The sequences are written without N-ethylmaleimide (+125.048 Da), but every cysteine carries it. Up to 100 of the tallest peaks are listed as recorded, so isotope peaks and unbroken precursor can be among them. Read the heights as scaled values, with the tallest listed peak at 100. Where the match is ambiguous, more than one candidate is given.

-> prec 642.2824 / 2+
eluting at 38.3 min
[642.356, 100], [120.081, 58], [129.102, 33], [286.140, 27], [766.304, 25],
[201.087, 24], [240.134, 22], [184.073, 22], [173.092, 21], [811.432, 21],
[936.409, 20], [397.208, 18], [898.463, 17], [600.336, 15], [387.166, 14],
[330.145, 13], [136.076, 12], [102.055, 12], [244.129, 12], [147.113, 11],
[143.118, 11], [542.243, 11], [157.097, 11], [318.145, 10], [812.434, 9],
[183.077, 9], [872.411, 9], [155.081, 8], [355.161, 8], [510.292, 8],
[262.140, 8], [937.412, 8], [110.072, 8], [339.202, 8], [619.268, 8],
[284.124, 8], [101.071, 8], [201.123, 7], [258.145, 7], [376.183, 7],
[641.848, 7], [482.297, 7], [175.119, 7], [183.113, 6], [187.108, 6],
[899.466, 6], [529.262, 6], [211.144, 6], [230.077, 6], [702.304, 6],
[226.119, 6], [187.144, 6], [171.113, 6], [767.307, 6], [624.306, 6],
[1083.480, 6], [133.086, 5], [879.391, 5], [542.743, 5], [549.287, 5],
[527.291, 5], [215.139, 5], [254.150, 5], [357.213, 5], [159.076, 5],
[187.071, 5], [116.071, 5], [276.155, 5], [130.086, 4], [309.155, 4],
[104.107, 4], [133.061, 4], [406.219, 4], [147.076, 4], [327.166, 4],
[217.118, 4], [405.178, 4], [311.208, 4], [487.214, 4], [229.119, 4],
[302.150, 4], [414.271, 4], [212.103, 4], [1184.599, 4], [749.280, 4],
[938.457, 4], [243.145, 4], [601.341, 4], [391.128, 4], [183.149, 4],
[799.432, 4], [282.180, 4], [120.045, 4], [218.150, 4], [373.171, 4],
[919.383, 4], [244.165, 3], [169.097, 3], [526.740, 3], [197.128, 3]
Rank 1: EAFGIM(+15.99)DQNKD (0.99)
Modifications: oxidation on M6; Molecular formula: C53H82N14O21S; Calculated mass: 1282.5500 Da; Explained intensity: 33%; Observed mass: 1282.550 Da; Residues whose order the peaks leave open: E1-A2, D7-Q8, K10-D11
Fragment assignments:
- 101.071: immonium Q
- 102.055: a1
- 120.081: immonium F
- 173.092: a2
- 183.077: b2-H2O
- 201.087: b2
- 244.129: y2-H2O
- 262.140: y2
- 330.145: b3-H2O
- 376.183: y3
- 387.166: b4-H2O
- 391.128: internal-M(+15.99)DQ
- 405.178: b4
- 487.214: y4-NH3
- 542.243: y9 2+
- 542.743: y9 2+ isotope
- 619.268: y5
- 702.304: y6-CH4SO
- 749.280: y6-NH3
- 766.304: y6
- 767.307: y6 isotope
- 872.411: y8-CH4SO
- 879.391: y7
- 919.383: y8-NH3
- 936.409: y8
- 937.412: y8 isotope
- 1083.480: y9

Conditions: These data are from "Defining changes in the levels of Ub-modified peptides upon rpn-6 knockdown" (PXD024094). Sample source (organism): Caenorhabditis elegans. Worms lysed in urea, trypsin digested, diGly (K-ε-GG) antibody enrichment of Ub-peptides, C18 StageTip cleanup, label-free LC-MS/MS on Q Exactive Plus. Cleavage enzyme: trypsin. Fragmentation technique: HCD.